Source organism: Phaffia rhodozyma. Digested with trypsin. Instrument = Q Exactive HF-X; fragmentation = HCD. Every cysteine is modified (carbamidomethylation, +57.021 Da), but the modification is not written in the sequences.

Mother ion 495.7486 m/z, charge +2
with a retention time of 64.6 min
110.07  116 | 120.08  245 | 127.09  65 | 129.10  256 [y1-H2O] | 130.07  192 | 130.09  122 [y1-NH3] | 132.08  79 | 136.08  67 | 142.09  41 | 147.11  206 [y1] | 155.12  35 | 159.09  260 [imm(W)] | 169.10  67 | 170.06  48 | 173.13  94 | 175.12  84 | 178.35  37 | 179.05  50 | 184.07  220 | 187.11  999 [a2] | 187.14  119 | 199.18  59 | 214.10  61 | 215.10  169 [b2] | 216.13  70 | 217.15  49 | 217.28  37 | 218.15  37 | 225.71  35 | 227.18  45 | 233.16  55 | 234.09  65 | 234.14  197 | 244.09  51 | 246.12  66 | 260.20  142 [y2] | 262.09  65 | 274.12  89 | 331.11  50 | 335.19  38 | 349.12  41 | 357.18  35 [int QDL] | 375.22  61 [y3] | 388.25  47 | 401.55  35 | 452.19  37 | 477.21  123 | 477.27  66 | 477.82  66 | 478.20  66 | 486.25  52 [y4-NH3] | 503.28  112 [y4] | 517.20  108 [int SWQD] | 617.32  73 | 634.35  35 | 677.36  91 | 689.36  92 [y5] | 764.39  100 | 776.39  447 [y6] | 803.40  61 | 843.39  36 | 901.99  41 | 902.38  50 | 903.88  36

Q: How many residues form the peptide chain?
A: 8 amino acid residues.

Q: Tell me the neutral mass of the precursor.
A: A neutral mass of 989.483 Da follows from (m/z − 1.00728) × 2.

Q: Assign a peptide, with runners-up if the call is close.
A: DVSWQDLK, probability 0.99

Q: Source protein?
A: Alternative splicing factor SRp55/B52/SRp75 (RRM superfamily) (A0A0F7SQE2), residues 116 to 123.